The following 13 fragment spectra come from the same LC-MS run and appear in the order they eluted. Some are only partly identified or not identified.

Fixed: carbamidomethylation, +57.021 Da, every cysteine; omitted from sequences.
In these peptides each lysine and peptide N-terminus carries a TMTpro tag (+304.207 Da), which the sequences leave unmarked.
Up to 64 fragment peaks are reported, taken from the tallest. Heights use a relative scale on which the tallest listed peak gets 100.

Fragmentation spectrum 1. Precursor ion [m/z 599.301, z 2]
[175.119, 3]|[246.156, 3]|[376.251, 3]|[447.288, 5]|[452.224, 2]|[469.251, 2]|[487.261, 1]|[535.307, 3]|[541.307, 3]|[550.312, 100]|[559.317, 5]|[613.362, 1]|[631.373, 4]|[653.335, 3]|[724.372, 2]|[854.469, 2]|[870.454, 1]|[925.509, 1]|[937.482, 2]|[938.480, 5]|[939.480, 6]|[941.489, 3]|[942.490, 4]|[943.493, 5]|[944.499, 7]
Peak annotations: {"175.12": "y1", "246.16": "y2", "376.25": "b1", "447.29": "b2", "469.25": "y5-18", "487.26": "y5", "550.31": "precursor-98(2+)", "613.36": "b4-98", "653.34": "y7-98", "724.37": "y8-98", "854.47": "b7-98", "925.51": "b8-98"}
Proposed peptides:
1. AAPS[Phospho]PGSAR - 0.70
2. AAPSPGS[Phospho]AR - 0.30
Positional isomers that this scan does not fully resolve.
Protein's organism: Homo sapiens

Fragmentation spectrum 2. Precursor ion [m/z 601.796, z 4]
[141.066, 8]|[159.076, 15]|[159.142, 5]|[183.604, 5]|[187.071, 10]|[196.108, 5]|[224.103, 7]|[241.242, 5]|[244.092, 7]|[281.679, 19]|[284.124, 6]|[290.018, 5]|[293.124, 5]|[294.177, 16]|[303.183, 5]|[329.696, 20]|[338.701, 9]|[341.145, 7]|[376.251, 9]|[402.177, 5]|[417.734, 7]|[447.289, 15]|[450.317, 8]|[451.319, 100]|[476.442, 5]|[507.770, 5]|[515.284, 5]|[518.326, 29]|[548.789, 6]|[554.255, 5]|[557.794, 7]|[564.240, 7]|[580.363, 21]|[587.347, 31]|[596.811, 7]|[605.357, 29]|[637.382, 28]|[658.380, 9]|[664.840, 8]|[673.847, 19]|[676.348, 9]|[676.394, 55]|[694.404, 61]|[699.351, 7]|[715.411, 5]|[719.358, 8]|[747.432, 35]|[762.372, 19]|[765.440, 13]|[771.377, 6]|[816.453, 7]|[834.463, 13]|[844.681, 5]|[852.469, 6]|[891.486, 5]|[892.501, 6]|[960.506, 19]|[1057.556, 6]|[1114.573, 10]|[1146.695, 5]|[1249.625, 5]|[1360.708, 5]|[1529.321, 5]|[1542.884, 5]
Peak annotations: {"141.07": "internal AS-18", "159.08": "internal AS", "187.07": "internal GE", "244.09": "internal GEG", "281.68": "y2-18(2+)", "284.12": "internal PGE", "338.70": "y4-18(2+)", "341.15": "internal GPGE", "376.25": "b1", "417.73": "y6-18(2+)", "447.29": "b2", "451.32": "y1", "518.33": "b3", "580.36": "y2", "587.35": "b4-18", "596.81": "y10(2+)", "605.36": "b4", "637.38": "y3", "658.38": "b5-18", "664.84": "y12-18(2+)", "673.85": "y12(2+)", "676.39": "b5", "694.40": "y4", "747.43": "b6", "765.44": "y5", "816.45": "b7-18", "834.46": "b7", "852.47": "y6", "891.49": "b8", "960.51": "b9-98", "1057.56": "b10-98", "1114.57": "b11-98", "1249.63": "y11"}
Proposed peptides:
1. AAASAASGS[Phospho]PGPGEGSAGGEK - 0.99
Calculated mass: 2403.1564 Da
Intensity explained: 74%
Backbone bonds with an ion: 17 of 20
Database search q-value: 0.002
Protein's organism: Homo sapiens
Peptide ends: one end was not made by the enzyme

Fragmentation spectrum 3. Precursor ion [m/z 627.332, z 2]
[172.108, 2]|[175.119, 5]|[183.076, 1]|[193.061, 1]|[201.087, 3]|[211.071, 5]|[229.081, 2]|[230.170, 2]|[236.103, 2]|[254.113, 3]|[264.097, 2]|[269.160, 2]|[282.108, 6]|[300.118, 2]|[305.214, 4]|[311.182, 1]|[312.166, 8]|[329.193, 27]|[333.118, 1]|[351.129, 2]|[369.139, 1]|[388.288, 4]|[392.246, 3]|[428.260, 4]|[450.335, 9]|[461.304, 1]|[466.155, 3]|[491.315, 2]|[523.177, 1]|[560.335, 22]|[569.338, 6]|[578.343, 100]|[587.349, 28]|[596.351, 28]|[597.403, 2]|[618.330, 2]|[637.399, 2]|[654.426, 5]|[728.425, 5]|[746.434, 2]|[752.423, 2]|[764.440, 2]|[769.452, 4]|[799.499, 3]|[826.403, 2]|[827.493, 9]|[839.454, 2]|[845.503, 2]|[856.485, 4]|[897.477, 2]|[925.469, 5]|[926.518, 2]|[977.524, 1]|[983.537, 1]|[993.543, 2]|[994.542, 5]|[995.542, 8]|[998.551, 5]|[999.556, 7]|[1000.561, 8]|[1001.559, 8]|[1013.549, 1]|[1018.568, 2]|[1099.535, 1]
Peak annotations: {"175.12": "y1", "305.21": "whole tag", "311.18": "y3-18", "312.17": "y3-17", "329.19": "y3", "392.25": "b1", "428.26": "y4", "491.32": "b2", "560.34": "b3-98", "578.34": "precursor-98(2+)", "596.35": "y6", "618.33": "precursor-18(2+)", "728.43": "b5-98", "764.44": "y8-98", "826.40": "b5", "827.49": "b6-98", "897.48": "a6", "925.47": "b6"}
Proposed peptides:
1. SVS[Phospho]PAVPGR - 0.99
Calculated mass: 1252.6501 Da
Intensity explained: 57%
Backbone bonds with an ion: 6 of 8
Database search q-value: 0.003
Protein's organism: Homo sapiens
Peptide ends: one end was not made by the enzyme

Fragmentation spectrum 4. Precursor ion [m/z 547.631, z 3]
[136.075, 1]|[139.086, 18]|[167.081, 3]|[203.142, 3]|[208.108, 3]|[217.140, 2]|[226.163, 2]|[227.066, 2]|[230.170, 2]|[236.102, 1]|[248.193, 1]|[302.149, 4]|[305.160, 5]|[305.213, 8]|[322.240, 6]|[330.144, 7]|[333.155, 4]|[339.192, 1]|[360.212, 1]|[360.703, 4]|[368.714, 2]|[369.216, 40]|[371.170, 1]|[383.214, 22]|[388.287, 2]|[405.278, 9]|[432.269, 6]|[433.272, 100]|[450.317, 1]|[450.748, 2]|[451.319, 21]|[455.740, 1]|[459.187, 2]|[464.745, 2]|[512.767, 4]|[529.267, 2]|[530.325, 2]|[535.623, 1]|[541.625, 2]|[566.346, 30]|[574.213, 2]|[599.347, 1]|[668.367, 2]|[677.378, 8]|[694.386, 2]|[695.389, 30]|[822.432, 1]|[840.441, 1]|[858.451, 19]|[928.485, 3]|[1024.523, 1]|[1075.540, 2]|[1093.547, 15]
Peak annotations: none made
Proposed peptides: no peptide assigned

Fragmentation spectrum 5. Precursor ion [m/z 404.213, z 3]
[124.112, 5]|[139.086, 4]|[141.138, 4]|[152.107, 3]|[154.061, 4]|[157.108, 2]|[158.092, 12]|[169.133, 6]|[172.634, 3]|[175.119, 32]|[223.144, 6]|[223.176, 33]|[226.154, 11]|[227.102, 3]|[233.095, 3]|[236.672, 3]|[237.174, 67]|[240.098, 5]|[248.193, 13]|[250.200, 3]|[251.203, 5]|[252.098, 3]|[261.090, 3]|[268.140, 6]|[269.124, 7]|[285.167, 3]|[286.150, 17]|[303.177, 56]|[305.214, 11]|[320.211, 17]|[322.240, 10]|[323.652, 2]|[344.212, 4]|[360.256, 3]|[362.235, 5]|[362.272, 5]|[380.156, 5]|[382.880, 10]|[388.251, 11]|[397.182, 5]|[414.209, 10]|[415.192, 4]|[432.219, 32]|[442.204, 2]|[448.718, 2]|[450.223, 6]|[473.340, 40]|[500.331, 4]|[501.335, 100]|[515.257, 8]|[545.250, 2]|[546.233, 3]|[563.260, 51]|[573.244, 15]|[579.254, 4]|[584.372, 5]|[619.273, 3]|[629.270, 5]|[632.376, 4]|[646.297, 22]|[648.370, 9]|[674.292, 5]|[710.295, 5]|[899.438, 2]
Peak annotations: {"157.11": "y1-18", "158.09": "y1-17", "175.12": "y1", "233.10": "internal ME-28", "261.09": "internal ME", "285.17": "y2-18", "286.15": "y2-17", "303.18": "y2", "305.21": "whole tag", "360.26": "a1", "382.88": "precursor-64(3+)", "388.25": "b1", "414.21": "y3-18", "415.19": "y3-17", "432.22": "y3", "473.34": "a2", "501.34": "b2", "545.25": "y4-18", "546.23": "y4-17", "563.26": "y4", "584.37": "b3-64", "646.30": "y5-64", "648.37": "b3", "710.30": "y5"}
Proposed peptides:
1. T[Dehydrated]LM[Oxidation]MEQR - 0.90
Calculated mass: 1209.6171 Da
Intensity explained: 59%
Backbone bonds with an ion: 6 of 6
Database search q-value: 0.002

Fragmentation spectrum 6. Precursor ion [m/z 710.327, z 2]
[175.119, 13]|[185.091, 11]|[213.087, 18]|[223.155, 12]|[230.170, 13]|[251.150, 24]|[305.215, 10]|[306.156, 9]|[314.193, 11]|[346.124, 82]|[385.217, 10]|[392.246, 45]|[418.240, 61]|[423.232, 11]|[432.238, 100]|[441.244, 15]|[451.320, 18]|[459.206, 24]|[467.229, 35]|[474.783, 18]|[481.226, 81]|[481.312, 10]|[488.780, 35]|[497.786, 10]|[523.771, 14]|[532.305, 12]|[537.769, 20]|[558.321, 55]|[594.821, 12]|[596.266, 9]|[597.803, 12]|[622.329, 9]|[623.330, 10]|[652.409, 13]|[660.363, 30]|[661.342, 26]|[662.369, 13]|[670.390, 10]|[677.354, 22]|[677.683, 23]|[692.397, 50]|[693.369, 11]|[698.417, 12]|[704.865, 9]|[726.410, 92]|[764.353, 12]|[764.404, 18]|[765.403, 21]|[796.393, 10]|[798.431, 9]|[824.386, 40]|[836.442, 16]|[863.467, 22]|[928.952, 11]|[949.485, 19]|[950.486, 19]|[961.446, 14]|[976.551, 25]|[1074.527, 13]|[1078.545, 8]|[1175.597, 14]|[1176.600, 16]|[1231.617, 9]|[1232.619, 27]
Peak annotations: {"185.09": "internal PD-28", "213.09": "internal PD", "223.16": "internal HL-28", "251.15": "internal HL", "305.22": "whole tag", "306.16": "internal PAH", "346.12": "y3", "392.25": "b1", "432.24": "b6-98(2+)", "459.21": "y4", "481.23": "b6(2+)", "488.78": "b7-98(2+)", "537.77": "b7(2+)", "558.32": "b3-98", "594.82": "b9-98(2+)", "596.27": "y5", "661.34": "precursor-98(2+)", "726.41": "b5-98", "764.35": "y7", "796.39": "a5", "824.39": "b5", "863.47": "b6-98", "961.45": "b6", "976.55": "b7-98", "1074.53": "b7"}
Proposed peptides:
1. SPS[Phospho]PAHLPDD - 0.99
Calculated mass: 1418.6404 Da
Intensity explained: 55%
Backbone bonds with an ion: 5 of 9
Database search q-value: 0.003
Protein's organism: Homo sapiens
Peptide ends: one end was not made by the enzyme

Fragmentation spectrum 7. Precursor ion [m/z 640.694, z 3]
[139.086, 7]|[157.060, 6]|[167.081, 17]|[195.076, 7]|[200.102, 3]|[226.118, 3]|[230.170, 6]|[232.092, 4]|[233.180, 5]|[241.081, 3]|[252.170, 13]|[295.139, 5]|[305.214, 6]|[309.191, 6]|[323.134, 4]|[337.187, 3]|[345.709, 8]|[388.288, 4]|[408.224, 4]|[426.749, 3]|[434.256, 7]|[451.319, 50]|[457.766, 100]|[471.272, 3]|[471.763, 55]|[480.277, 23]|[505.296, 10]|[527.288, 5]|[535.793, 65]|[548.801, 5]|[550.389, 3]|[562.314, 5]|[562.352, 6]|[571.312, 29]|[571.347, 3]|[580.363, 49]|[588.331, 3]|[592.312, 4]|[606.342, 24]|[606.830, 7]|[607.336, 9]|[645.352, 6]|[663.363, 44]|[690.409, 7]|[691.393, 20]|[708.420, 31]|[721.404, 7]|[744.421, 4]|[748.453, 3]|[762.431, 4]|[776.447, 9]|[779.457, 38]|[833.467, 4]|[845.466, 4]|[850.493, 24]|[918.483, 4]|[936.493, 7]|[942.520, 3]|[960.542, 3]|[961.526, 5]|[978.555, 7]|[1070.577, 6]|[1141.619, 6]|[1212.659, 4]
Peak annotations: {"139.09": "internal S[Dehydrated]P-28", "167.08": "internal S[Dehydrated]P", "200.10": "internal QA", "226.12": "internal PQ", "295.14": "internal S[Dehydrated]PQ", "305.21": "whole tag", "337.19": "internal GLS[Dehydrated]P", "345.71": "y3-18(2+)", "408.22": "internal LS[Dehydrated]PQ", "434.26": "b1", "451.32": "y1", "505.30": "b2", "562.35": "y2-18", "580.36": "y2", "588.33": "b3-18", "606.34": "b3", "645.35": "b4-18", "663.36": "b4", "690.41": "y3-18", "691.39": "y3-17", "708.42": "y3", "748.45": "a5", "762.43": "y4-17", "776.45": "b5", "779.46": "y4", "833.47": "y5-17", "845.47": "b6", "850.49": "y5", "942.52": "b7", "960.54": "y6-18", "961.53": "y6-17", "978.56": "y6", "1070.58": "b8", "1141.62": "b9", "1212.66": "b10"}
Proposed peptides:
1. EATGLS[Dehydrated]PQAAQEK - 0.85
2. none of these - 0.15
Calculated mass: 1919.0609 Da
Intensity explained: 52%
Backbone bonds with an ion: 12 of 12
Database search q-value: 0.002
Protein's organism: Homo sapiens

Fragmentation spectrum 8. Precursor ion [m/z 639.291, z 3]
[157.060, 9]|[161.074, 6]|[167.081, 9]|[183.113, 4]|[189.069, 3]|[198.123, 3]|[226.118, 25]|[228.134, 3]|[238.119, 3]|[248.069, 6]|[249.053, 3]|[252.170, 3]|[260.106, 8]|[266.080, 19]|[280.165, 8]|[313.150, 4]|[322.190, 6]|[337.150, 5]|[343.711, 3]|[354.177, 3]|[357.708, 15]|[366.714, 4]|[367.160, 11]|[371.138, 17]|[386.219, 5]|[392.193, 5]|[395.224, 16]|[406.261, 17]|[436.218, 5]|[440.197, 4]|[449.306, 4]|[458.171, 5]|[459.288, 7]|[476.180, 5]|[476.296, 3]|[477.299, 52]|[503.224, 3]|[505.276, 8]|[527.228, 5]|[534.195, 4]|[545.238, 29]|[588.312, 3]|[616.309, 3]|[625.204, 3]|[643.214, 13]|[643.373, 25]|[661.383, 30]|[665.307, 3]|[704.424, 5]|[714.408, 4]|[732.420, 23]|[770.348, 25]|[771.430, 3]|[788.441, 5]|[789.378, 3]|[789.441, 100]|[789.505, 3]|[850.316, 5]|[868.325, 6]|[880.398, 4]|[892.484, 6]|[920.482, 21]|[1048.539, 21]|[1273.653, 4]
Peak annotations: {"161.07": "internal GM-28", "189.07": "internal GM", "198.12": "internal QP-28", "226.12": "internal QP", "248.07": "y2-18", "260.11": "internal MQ", "266.08": "y2", "313.15": "internal PSAG", "354.18": "internal QPQ", "406.26": "b1", "449.31": "a2", "459.29": "b2-18", "477.30": "b2", "545.24": "y5-98", "625.20": "y5-18", "643.21": "y5", "643.37": "b4-18", "661.38": "b4", "704.42": "a5", "714.41": "b5-18", "732.42": "b5", "770.35": "y7-98", "771.43": "b6-18", "789.44": "b6", "850.32": "y7-18", "868.33": "y7", "892.48": "a7", "920.48": "b7", "1048.54": "b8", "1273.65": "b10"}
Proposed peptides:
1. TAPSAGMQPQPS[Phospho]LCS - 0.95
Calculated mass: 1914.8541 Da
Intensity explained: 71%
Backbone bonds with an ion: 9 of 14
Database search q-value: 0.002
Protein's organism: Homo sapiens
Peptide ends: one end was not made by the enzyme

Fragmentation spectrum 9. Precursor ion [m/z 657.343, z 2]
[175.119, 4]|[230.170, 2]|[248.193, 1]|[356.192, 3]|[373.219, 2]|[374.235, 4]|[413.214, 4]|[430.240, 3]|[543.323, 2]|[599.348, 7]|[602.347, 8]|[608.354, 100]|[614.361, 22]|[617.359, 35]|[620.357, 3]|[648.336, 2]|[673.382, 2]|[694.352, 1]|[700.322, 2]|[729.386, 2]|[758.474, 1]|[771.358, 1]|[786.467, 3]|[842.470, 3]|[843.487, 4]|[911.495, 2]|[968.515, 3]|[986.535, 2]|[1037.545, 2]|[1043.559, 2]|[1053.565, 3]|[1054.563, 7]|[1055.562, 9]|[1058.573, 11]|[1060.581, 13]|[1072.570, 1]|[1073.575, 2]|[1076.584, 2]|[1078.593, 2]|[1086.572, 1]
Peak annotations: {"175.12": "y1", "356.19": "y3-17", "373.22": "y3", "413.21": "y4-17", "430.24": "y4", "543.32": "y5", "602.35": "b3-98", "608.35": "precursor-98(2+)", "614.36": "y6", "648.34": "precursor-18(2+)", "673.38": "b4-98", "700.32": "b3", "729.39": "y7", "771.36": "b4", "786.47": "b5-98", "842.47": "y8", "843.49": "b6-98"}
Proposed peptides:
1. S[Phospho]LDALGPTR - 0.99
Calculated mass: 1312.6713 Da
Intensity explained: 60%
Backbone bonds with an ion: 7 of 8
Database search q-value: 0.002
Protein's organism: Homo sapiens
Peptide ends: one end was not made by the enzyme

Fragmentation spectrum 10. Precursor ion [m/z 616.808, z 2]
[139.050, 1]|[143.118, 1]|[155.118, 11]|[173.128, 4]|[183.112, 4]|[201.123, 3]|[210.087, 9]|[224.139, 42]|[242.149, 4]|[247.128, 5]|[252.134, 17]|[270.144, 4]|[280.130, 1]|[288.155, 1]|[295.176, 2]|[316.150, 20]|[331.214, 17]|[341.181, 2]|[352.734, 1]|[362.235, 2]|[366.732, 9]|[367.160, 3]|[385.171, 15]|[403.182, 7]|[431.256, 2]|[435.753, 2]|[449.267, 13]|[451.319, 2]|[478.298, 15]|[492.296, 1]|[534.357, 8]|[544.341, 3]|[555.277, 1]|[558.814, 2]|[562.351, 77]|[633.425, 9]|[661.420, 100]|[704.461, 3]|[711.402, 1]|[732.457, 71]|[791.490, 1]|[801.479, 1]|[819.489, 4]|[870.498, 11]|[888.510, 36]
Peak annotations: {"173.13": "internal SL-28", "183.11": "internal SL-18", "201.12": "internal SL", "247.13": "y2", "316.15": "y3-98", "362.24": "b1", "403.18": "y4-98", "431.26": "b2-18", "449.27": "b2", "534.36": "a3", "544.34": "b3-18", "562.35": "b3", "633.43": "a4", "661.42": "b4", "704.46": "a5", "732.46": "b5", "791.49": "a6", "801.48": "b6-18", "819.49": "b6", "888.51": "b7-98"}
Proposed peptides:
1. GSLVASS[Phospho]LD - 0.99
Calculated mass: 1231.6022 Da
Intensity explained: 68%
Backbone bonds with an ion: 7 of 8
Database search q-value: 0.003
Protein's organism: Homo sapiens
Peptide ends: one end was not made by the enzyme

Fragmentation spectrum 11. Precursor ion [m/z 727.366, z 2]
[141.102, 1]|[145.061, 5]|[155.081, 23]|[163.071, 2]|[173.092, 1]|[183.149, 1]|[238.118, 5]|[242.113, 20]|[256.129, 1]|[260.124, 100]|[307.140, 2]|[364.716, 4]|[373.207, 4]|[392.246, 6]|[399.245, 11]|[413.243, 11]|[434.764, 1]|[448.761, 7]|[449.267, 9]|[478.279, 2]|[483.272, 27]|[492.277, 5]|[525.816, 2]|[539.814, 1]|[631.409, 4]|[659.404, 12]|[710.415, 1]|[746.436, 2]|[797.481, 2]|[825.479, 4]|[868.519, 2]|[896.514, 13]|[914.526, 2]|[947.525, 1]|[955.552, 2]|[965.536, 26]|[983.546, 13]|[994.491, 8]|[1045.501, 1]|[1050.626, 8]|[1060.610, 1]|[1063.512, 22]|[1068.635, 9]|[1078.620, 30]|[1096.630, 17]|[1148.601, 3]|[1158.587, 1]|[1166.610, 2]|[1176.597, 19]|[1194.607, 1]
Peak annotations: {"145.06": "y2-18", "155.08": "internal GP", "163.07": "y2", "238.12": "internal PAS-18", "242.11": "y3-18", "256.13": "internal PAS", "260.12": "y3", "373.21": "y4", "392.25": "b1", "449.27": "b2", "631.41": "a4", "659.40": "b4", "825.48": "b6-98", "896.51": "b7-98", "983.55": "b8-98", "994.49": "b7", "1063.51": "b8-18", "1096.63": "b9-98", "1166.61": "a9", "1176.60": "b9-18", "1194.61": "b9"}
Proposed peptides:
1. SGPIS[Phospho]PASIPGS - 0.99
Calculated mass: 1452.7186 Da
Intensity explained: 63%
Backbone bonds with an ion: 7 of 11
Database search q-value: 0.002
Protein's organism: Homo sapiens
Peptide ends: one end was not made by the enzyme

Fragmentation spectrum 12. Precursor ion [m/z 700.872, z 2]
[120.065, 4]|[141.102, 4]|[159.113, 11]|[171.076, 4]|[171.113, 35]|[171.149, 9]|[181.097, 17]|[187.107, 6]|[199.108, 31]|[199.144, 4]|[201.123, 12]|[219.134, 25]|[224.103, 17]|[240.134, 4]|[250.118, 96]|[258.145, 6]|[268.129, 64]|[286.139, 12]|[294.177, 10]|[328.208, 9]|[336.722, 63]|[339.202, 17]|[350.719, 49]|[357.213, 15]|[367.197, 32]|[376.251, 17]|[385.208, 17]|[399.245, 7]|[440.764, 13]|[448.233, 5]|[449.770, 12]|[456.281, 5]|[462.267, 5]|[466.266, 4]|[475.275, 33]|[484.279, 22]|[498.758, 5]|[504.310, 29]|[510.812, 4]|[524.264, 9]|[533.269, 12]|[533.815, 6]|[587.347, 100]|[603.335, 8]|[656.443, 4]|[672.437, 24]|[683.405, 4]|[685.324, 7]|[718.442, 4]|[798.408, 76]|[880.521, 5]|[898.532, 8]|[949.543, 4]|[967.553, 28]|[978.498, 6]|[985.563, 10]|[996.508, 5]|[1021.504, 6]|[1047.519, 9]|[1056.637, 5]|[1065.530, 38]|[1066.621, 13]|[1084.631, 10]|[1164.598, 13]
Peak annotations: {"120.07": "y1", "201.12": "y2-18", "219.13": "y2", "268.13": "internal PTS-18", "286.14": "internal PTS", "376.25": "b1", "385.21": "internal PTSV", "484.28": "internal PTSVV", "504.31": "b2", "587.35": "b3-98", "603.34": "y6", "685.32": "b3", "798.41": "b4", "898.53": "b6-98", "978.50": "b6-18", "985.56": "b7-98", "996.51": "b6", "1065.53": "b7-18", "1084.63": "b8-98", "1164.60": "b8-18"}
Proposed peptides:
1. AQT[Phospho]LPTSVVT - 0.99
Calculated mass: 1399.7285 Da
Intensity explained: 42%
Backbone bonds with an ion: 7 of 9
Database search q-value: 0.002
Protein's organism: Homo sapiens
Peptide ends: one end was not made by the enzyme

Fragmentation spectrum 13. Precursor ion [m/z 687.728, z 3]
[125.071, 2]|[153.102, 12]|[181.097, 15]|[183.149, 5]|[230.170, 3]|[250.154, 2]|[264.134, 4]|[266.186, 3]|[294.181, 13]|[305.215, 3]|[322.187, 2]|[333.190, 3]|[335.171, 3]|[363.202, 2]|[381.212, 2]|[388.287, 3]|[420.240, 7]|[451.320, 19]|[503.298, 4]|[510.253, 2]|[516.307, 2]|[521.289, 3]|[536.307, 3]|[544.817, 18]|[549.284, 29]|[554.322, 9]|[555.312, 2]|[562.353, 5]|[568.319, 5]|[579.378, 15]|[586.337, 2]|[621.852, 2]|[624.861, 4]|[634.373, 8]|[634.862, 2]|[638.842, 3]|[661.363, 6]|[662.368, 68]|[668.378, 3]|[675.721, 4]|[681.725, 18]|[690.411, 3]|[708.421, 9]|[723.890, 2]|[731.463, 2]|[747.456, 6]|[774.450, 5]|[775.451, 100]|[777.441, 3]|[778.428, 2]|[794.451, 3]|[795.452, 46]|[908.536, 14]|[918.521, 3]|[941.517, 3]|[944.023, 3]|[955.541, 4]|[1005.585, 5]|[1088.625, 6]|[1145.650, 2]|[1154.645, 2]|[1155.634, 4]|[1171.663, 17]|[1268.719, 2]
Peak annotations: {"153.10": "internal T[Dehydrated]P-28", "181.10": "internal T[Dehydrated]P", "294.18": "internal T[Dehydrated]PI", "305.22": "whole tag", "381.21": "internal T[Dehydrated]PIS", "420.24": "b1", "451.32": "y1", "503.30": "y6(2+)", "521.29": "a2", "536.31": "y7-17(2+)", "544.82": "y7(2+)", "549.28": "b2", "562.35": "y2-17", "579.38": "y2", "586.34": "y8-18(2+)", "634.37": "a3", "634.86": "y9-18(2+)", "662.37": "b3", "681.73": "precursor-18(3+)", "690.41": "y3-18", "708.42": "y3", "747.46": "a4", "775.45": "b4", "777.44": "y4-18", "778.43": "y4-17", "795.45": "y4", "908.54": "y5", "955.54": "b6-18", "1005.59": "y6", "1088.63": "y7", "1171.66": "y8-18", "1268.72": "y9-18"}
Proposed peptides:
1. DEILPTT[Dehydrated]PISEQK - 0.80
2. DEILPT[Dehydrated]TPISEQK - 0.10
Positional isomers that this scan does not fully resolve.
Protein's organism: Homo sapiens

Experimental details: Sample origin: Homo sapiens. Experimental condition: run type: fraction series; extract: Fe-NTA phosphopeptide enrichment; fraction: 23. The enzyme used for digestion was trypsin. Instrument: Orbitrap Ascend (fragmentation by HCD).